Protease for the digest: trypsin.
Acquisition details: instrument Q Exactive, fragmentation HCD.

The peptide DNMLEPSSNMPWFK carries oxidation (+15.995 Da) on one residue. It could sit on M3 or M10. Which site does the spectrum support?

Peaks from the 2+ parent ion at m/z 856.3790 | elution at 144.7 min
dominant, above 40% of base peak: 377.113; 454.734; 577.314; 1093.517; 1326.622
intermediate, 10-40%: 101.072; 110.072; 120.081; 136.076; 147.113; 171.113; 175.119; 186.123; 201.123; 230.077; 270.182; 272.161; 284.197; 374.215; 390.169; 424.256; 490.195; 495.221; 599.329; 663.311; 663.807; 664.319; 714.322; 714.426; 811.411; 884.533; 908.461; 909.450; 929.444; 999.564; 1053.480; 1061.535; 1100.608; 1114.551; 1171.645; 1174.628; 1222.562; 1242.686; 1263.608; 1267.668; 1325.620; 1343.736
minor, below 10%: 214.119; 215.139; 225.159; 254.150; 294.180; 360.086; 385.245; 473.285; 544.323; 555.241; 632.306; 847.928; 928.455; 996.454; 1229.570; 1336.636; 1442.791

For b3 at 377.113, y9 at 1093.517 and y10 at 1222.562, M3 gives a match and placement on M10 gives none. The modified site is M3, giving DNM(ox)LEPSSNMPWFK.

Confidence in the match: 0.99
Explained peaks:
147.113	y1
294.180	y2
577.314	y4
996.454	y8
1093.517	y9
1222.562	y10
230.077	b2
377.113	b3
490.195	b4
360.086	b3-NH3
555.241	b5-CH4SO
390.169	internal M(ox)LE
120.081	immonium F